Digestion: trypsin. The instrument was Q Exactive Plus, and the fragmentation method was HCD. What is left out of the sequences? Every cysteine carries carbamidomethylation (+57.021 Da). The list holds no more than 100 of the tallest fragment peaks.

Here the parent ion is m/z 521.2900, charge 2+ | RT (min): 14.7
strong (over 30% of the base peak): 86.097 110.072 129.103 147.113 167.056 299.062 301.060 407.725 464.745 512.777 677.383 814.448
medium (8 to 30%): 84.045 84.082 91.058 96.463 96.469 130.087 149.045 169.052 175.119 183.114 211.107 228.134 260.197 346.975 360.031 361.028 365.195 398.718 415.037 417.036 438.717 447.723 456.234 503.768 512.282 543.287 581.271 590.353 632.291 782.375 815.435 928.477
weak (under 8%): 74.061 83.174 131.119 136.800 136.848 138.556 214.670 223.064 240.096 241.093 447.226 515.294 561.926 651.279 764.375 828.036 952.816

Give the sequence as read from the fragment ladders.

The precursor ion at m/z 521.2900 carries charge 2+, so its neutral mass is 1040.565 Da.

y series, C-terminal end first, starting from the mass of water plus a proton (19.018):
y1 147.113: +128.095 = K
y2 260.197: +113.084 = L/I
y(n) 590.353: +330.156 = a gap of unknown composition
y(n) 677.383: +87.030 = S
y(n) 814.448: +137.065 = H
y(n) 928.477: +114.029 = N
Difference between MH+ and the last y ion: 113.10 = L/I

The b-ion series, read from the N-terminus, with a start of 1.007 (one proton):
b2 228.134: +227.127 = maybe A + R, or L/I + N, or Q + V; order not shown
b3 365.195: +137.061 = H
b(n) 782.375: +417.180 = a gap of unknown composition
From the last b ion to the whole peptide (MH+ - H2O): 241.19 = maybe K + L/I; order not shown

That gives LNHS(330.156 Da)LK; these steps do not settle the rest. Read L as L or I.

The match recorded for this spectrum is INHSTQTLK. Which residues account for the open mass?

TQT accounts for the 330.156 gap (calc. 330.154).
Peptide mass: 1040.561 Da (calculated).

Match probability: 99%
Annotated peaks: 147.113 -> y1 +K | 260.197 -> y2 +L | 590.353 -> y5 +TQT | 677.383 -> y6 +S | 814.448 -> y7 +H | 407.725 -> y7²⁺ | 928.477 -> y8 +N | 464.745 -> y8²⁺ | 228.134 -> b2 +IN | 365.195 -> b3 +H | 782.375 -> b7 | 129.103 -> y1-H2O | 130.087 -> y1-NH3 | 398.718 -> y7-H2O²⁺ | 456.234 -> y8-NH3²⁺ | 211.107 -> b2-NH3 | 764.375 -> b7-H2O | 512.282 -> parent-H2O²⁺ | 512.777 -> parent-NH3²⁺ | 74.061 -> T immonium | 84.045 -> Q-NH3 immonium | 84.082 -> K-NH3 immonium | 86.097 -> L/I immonium | 110.072 -> H immonium